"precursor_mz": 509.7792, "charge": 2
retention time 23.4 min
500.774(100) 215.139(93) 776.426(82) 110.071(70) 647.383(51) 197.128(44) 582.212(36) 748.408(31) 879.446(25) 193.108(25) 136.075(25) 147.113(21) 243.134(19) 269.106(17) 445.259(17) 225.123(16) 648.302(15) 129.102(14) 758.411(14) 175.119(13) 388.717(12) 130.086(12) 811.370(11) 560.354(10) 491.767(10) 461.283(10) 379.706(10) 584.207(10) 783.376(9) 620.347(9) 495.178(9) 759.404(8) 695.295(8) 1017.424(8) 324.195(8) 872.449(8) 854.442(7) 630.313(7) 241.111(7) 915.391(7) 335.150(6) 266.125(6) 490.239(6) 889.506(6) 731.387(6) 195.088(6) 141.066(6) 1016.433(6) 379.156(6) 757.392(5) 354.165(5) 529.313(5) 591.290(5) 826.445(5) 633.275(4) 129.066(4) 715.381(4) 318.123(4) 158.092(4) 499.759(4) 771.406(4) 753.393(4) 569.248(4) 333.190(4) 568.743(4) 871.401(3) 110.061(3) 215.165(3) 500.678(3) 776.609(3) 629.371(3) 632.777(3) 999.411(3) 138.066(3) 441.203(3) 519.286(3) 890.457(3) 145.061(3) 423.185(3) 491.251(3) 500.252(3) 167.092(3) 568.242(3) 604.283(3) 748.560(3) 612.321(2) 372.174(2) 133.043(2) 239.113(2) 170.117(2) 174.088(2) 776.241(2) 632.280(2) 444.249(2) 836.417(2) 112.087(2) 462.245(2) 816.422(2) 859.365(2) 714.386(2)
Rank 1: ELESVRGTK - 99%
Mass error: -1.6 ppm | Intensity explained: 47% | Backbone bonds with an ion: 7 of 8 | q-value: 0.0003 | Precursor neutral mass: 1017.544 Da | Stretches of unproven order: R6-G7
Matched peaks:
y1	147.11
y4	461.28
y5	560.35
y6	647.38
y6^2	324.20
y7	776.43
y7^2	388.72
y8	889.51
y8^2	445.26
b2	243.13
b3	372.17
b7	771.41
b8	872.45
y1-18	129.10
y1-17	130.09
y6-18	629.37
y7-18	758.41
y7-17	759.40
b2-18	225.12
b3-18	354.17
b7-18	753.39
b8-18	854.44
a2	215.14
prec-18^2	500.77
immonium R-17	112.09

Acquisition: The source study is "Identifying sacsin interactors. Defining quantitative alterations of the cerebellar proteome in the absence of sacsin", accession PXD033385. Organisms in this study: Homo sapiens and Mus musculus. Recorded for this sample: strain: C57BL/6; material: cerebellum; genotype: Sacs knockout; extract: whole tissue lysate (8 M urea); method: Orbitrap Exploris 480. The proteins underwent trypsin digestion. Fragmented using HCD.